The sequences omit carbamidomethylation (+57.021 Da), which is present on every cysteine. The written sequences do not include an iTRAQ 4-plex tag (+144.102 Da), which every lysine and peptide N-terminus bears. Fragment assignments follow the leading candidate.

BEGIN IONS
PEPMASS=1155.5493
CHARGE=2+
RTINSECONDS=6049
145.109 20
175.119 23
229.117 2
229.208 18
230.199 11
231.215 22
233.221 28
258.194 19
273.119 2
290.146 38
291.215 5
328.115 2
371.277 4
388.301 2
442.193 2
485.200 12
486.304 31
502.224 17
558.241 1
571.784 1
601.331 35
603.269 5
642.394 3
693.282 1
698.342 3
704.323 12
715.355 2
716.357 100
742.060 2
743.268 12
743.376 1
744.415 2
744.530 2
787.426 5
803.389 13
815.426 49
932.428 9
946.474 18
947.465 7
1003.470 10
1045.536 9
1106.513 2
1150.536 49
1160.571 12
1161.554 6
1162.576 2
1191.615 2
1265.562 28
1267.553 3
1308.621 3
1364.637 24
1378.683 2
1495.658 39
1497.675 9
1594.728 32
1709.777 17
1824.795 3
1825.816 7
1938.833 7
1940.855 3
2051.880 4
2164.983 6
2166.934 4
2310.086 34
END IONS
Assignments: 145.11 cleaved tag | 175.12 y1 | 229.12 internal-LD | 230.20 a1 | 258.19 b1 | 273.12 y2-NH3 | 290.15 y2 | 328.12 internal-PDD | 371.28 b2 | 485.20 y4-NH3 | 486.30 b3 | 502.22 y4 | 601.33 b4 | 603.27 y5 | 698.34 b5-H2O | 704.32 y6 | 716.36 b5 | 787.43 a6 | 803.39 y7 | 815.43 b6 | 932.43 y8 | 946.47 b7 | 1003.47 y9 | 1045.54 b8 | 1150.54 y10 | 1160.57 b9 | 1265.56 y11 | 1364.64 y12 | 1378.68 b11 | 1495.66 y13 | 1594.73 y14 | 1709.78 y15 | 1824.80 y16 | 2310.09 precursor
Sequences that fit:
1. LLDDDVMVDFAEVTTPDDR (99%)
Modified residues: only the fixed ones
Calculated mass: 2309.0855 Da
Mass error: -0.6 ppm
Share of listed intensity explained: 80%
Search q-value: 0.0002
Observed mass: 2309.084 Da
Residues whose order the peaks leave open: P16-D17

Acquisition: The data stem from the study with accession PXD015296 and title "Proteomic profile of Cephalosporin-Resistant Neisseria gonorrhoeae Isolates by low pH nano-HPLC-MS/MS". Sample origin: Neisseria gonorrhoeae. Sample details: material: cells; medium: GC agar; time: 20 h growth; extract: whole-cell lysate, tryptic peptides; itraq channels: reference strain ATCC 49226 (114) and three cephalosporin-resistant clinical isolates (115, 116, 117). Peptides were generated by digestion with trypsin. Spectra from Q Exactive.